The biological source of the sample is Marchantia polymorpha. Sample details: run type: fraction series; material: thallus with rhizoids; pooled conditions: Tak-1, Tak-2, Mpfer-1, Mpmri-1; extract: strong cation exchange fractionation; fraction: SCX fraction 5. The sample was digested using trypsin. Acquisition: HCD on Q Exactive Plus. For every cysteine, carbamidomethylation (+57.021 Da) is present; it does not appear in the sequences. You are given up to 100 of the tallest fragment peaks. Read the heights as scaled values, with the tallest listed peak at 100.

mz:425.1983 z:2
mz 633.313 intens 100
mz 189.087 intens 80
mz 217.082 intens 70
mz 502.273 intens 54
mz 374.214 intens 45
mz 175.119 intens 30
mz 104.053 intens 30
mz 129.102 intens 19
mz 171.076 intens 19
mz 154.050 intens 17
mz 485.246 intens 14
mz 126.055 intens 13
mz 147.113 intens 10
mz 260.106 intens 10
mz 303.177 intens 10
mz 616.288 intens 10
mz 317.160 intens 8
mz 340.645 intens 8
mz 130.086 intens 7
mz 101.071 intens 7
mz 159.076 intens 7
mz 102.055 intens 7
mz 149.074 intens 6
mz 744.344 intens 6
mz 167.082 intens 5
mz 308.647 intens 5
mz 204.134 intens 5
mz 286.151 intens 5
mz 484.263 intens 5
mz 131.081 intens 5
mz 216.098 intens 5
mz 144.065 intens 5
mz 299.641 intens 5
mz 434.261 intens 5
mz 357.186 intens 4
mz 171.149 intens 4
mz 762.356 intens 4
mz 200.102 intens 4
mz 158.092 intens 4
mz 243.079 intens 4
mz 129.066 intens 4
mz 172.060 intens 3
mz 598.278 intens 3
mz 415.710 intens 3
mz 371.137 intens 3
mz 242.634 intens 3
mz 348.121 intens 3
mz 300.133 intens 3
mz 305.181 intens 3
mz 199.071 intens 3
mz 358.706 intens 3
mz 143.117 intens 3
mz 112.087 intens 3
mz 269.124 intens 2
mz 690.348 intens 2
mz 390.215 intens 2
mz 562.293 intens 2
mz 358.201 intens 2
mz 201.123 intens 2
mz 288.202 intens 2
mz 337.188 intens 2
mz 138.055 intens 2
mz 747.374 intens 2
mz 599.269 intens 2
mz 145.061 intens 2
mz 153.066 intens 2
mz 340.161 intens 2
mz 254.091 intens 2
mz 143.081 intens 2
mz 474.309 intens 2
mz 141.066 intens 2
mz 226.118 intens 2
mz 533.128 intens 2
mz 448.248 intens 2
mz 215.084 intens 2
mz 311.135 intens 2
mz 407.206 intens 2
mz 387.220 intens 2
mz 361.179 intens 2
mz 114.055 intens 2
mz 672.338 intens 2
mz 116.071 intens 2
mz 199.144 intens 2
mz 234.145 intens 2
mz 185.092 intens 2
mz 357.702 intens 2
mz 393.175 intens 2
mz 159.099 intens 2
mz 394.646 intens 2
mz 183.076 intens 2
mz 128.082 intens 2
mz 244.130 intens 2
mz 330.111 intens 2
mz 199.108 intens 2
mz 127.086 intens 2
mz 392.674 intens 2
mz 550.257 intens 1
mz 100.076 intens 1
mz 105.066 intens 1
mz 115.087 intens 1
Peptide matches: {"SEMQAQR": 0.99}
Elemental formula: C32H56N12O13S
Calculated mass: 848.3811 Da
Precursor error: +1.2 ppm
Bond coverage: 6 of 6
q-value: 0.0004
From protein: Amine oxidase (AXG93_1712s1460, A0A176W1A2)
Protein positions: 607-613
Precursor neutral mass: 848.382 Da
Residues the ladder does not order: none
Identified fragments:
mz,ion
175.119,y1 +R
303.177,y2 +Q
374.214,y3 +A
502.273,y4 +Q
633.313,y5 +M
317.160,y5 2+
762.356,y6 +E
217.082,b2 +SE
348.121,b3 +M
158.092,y1-NH3
286.151,y2-NH3
357.186,y3-NH3
484.263,y4-H2O
485.246,y4-NH3
616.288,y5-NH3
308.647,y5-NH3 2+
744.344,y6-H2O
199.071,b2-H2O
330.111,b3-H2O
189.087,a2
200.102,int(QA)
260.106,int(MQ)
101.071,Q immonium
102.055,E immonium
104.053,M immonium
112.087,R-NH3 immonium